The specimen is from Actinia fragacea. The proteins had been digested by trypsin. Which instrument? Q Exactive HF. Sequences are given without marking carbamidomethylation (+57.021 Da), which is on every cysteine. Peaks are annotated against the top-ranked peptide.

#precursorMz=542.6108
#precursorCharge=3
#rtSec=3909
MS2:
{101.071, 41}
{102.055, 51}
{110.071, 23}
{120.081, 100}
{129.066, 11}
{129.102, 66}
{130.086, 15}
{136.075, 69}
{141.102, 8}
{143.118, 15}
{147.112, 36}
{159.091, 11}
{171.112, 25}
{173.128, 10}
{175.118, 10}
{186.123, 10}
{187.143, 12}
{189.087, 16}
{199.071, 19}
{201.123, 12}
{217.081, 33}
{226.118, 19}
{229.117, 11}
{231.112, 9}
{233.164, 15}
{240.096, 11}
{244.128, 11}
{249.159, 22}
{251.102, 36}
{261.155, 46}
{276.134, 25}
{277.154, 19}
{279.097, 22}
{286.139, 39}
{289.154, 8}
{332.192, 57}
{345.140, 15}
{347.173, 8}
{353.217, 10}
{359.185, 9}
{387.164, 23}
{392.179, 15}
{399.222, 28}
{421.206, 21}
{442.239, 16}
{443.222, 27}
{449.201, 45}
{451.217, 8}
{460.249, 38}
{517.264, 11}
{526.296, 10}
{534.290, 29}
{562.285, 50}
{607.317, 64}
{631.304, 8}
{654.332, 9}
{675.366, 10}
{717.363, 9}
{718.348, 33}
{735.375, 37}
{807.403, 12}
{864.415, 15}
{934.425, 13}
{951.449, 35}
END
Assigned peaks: y1 at 147.112; y2 at 261.155; y3 at 332.192; y4 at 460.249; y5 at 607.317; y6 at 735.375; y7 at 864.415; y8 at 951.449; b2 at 171.112; b4 at 399.222; b5 at 562.285; b6 at 675.366; y1-H2O at 129.102; y1-NH3 at 130.086; y2-NH3 at 244.128; y4-H2O at 442.239; y4-NH3 at 443.222; y6-NH3 at 718.348; y8-NH3 at 934.425; a2 at 143.118; a5 at 534.290; internal LS-CO at 173.128; internal SE-CO at 189.087; internal SE-H2O at 199.071; internal LS at 201.123; internal SE at 217.081; internal LD at 229.117; internal YL-CO at 249.159; internal DY-CO at 251.102; internal QF at 276.134; internal YL at 277.154; internal DY at 279.097; internal GLD at 286.139; internal SEQ at 345.140; internal FQA at 347.173; internal LDY at 392.179; internal GLDY at 449.201; Imm-Q at 101.071; Imm-E at 102.055; Imm-F at 120.081; Imm-Y at 136.075
Top hit: IGLDYLSEQFQANK
Confidence: very high, 98%
Close rivals: none close
PTMs: none
Chemical formula: C73H112N18O24
Calculated mass: 1624.8097 Da
Precursor mass error: +0.5 ppm
Cleavages seen: 11 of 13
Protein match: Uncharacterized protein LOC116288165 isoform X1 (LOC116288165, A0A6P8HDY0)
Location: 66-79
Observed mass: 1624.811 Da